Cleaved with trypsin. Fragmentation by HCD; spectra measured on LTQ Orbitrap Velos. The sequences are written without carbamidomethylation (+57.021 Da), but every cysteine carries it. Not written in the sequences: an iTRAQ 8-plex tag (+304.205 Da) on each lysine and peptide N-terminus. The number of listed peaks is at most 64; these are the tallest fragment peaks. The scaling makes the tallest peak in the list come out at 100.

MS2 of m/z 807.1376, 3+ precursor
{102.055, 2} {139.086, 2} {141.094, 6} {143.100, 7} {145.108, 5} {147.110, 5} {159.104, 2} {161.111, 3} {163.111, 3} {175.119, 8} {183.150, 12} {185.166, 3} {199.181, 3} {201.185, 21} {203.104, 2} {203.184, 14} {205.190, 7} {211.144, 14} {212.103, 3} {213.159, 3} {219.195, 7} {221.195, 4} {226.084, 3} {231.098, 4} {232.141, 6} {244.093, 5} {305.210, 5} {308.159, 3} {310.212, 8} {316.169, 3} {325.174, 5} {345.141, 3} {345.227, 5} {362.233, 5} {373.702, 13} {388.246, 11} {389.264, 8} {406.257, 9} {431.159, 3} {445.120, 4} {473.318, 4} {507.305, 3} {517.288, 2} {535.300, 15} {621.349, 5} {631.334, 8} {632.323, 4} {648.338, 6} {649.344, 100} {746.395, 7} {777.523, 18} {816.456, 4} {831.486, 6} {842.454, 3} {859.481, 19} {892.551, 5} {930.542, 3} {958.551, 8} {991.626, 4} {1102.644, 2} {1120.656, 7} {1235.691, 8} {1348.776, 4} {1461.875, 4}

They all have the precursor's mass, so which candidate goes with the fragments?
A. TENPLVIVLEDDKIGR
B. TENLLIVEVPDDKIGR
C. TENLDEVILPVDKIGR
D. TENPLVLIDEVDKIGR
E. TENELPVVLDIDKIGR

The answer is D, TENPLVLIDEVDKIGR.

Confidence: 0.99
Labelled peaks:
* 175.119 = y1
* 232.141 = y2
* 345.227 = y3
* 777.523 = y4
* 389.264 = y4^2+
* 892.551 = y5
* 991.626 = y6
* 1120.656 = y7
* 1235.691 = y8
* 1348.776 = y9
* 1461.875 = y10
* 406.257 = b1
* 535.300 = b2
* 649.344 = b3
* 746.395 = b4
* 859.481 = b5
* 958.551 = b6
* 1102.644 = y7-18
* 517.288 = b2-18
* 631.334 = b3-18
* 632.323 = b3-17
* 842.454 = b5-17
* 507.305 = a2
* 621.349 = a3
* 831.486 = a5
* 183.150 = internal PL-28
* 185.166 = internal LV-28
* 211.144 = internal PL
* 212.103 = internal NP
* 213.159 = internal LV
* 226.084 = internal EN-18
* 244.093 = internal EN
* 310.212 = internal PLV
* 102.055 = immonium E
* 305.210 = intact tag